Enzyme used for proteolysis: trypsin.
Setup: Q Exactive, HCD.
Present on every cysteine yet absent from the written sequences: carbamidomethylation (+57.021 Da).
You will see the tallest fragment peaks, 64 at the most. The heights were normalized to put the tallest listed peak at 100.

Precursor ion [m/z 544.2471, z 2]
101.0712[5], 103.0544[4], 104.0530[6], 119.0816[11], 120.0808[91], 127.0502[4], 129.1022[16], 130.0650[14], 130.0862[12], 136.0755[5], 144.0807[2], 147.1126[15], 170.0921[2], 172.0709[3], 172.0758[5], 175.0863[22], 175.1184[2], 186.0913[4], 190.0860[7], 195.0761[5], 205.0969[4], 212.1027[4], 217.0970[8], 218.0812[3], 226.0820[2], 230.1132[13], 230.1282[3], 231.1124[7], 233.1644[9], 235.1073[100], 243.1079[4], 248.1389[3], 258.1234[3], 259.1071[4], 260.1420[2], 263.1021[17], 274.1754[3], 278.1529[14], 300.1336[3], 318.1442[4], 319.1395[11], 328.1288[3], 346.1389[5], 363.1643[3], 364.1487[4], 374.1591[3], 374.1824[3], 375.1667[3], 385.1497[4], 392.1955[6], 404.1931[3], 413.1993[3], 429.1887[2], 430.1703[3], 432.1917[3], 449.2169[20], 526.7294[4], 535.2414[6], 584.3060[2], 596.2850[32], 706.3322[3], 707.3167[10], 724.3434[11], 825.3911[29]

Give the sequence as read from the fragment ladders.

Taking the precursor at m/z 544.2471 with its charge of 2+, we get a neutral mass of 1086.480 Da.

y-ion series, C-terminus onward, starting at 19.018 (water plus a proton):
y1 147.1126: +128.0948 = K
y2 278.1529: +131.0403 = M
y3 392.1955: +114.0426 = N
y4 449.2169: +57.0214 = G
y5 596.2850: +147.0681 = F
y6 724.3434: +128.0584 = Q
y7 825.3911: +101.0477 = T
Subtracting the last y ion from MH+: 262.10 = a gap, perhaps D + F, or M + M

With a proton (1.007) as the starting point, the b ladder from the N-terminus reads:
b2 263.1021: +262.0948 = a gap, perhaps D + F, or M + M
b3 364.1487: +101.0466 = T

Putting the steps together: [262.0948 Da]TQFGNMK. This is not a full sequence.

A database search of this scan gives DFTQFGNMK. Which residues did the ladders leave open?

The gap of 262.0948 is DF, calculated 262.095.
The peptide's calculated mass is 1086.480 Da.

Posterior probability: 0.99
Peak annotations:
a_2: 235.1073
Imm-F: 120.0808
y_5: 596.2850
y_7: 825.3911
y_4: 449.2169
b_2: 263.1021
y_1-H2O: 129.1022
y_1: 147.1126
y_2: 278.1529
TQ internal: 230.1132
y_1-NH3: 130.0862
FGN internal: 319.1395
y_6: 724.3434
y_6-NH3: 707.3167
y_3: 392.1955
precursor-H2O++: 535.2414
Imm-M: 104.0530
b_3-H2O: 346.1389
Imm-Q: 101.0712
b_3: 364.1487
TQ-H2O internal: 212.1027
FG internal: 205.0969
y_3-NH3: 375.1667
y_7++: 413.1993
y_7-H2O++: 404.1931
y_3-H2O: 374.1824
GN internal: 172.0709
y_4-NH3: 432.1917
y_2-H2O: 260.1420